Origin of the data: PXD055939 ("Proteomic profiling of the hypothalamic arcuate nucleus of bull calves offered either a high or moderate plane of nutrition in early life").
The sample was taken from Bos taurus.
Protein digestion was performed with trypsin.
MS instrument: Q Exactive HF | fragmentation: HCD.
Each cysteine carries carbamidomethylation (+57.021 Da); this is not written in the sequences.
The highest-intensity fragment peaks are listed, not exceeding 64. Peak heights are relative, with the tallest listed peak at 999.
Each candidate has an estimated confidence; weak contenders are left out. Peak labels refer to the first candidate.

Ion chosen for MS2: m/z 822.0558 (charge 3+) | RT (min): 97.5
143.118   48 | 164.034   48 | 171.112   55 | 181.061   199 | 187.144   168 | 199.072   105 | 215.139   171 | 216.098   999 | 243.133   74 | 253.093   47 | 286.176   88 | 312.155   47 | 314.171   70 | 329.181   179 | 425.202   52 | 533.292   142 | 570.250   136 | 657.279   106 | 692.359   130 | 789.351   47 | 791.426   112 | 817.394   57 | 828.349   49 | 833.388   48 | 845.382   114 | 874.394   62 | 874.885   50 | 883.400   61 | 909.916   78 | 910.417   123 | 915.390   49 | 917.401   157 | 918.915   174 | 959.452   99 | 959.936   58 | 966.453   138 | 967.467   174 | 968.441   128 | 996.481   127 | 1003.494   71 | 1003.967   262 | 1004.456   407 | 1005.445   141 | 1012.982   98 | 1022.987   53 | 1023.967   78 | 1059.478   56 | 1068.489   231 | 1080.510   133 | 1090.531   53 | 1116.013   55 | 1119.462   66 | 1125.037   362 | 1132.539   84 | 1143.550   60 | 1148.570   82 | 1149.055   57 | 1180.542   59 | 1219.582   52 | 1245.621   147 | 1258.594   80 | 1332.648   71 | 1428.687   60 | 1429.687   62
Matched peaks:
* 570.250 = y(5)
* 657.279 = y(6) +S
* 917.401 = y(8) +PY
* 1119.462 = y(10) +DS
* 845.382 = y(14) 2+
* 918.915 = y(15) 2+ +F
* 968.441 = y(16) 2+ +V
* 1003.967 = y(17) 2+ +A
* 1068.489 = y(18) 2+ +E
* 1125.037 = y(19) 2+ +L
* 216.098 = b(2) +SQ
* 329.181 = b(3) +L
* 909.916 = y(15)-H2O 2+
* 959.452 = y(16)-H2O 2+
* 959.936 = y(16)-NH3 2+
* 1059.478 = y(18)-H2O 2+
* 1116.013 = y(19)-H2O 2+
* 1180.542 = y(20)-NH3 2+
* 199.072 = b(2)-NH3
* 312.155 = b(3)-NH3
* 143.118 = AV-CO internal
* 171.112 = AV internal
* 215.139 = LE-CO internal
* 243.133 = LE internal
* 253.093 = HD internal
* 314.171 = LEA internal
* 910.417 = y(15)-H2O 2+ M+1
Top hit: SQLEAVFLRDWDSPYSHDLDA
ID confidence: confident
Mods: none; Chemical formula: C110H158N28O37; Share of listed intensity explained: 53%; Bond coverage: 10 of 20; Source protein: 5'-3' exonuclease PLD3 (PLD3, Q2KJJ8); Taxon: Bos taurus; Observed mass: 2463.146 Da; Specificity: one end was not made by the enzyme; Residues whose order the peaks leave open: S1-Q2, L8-W11, D12-S13, P14-Y15, H17-A21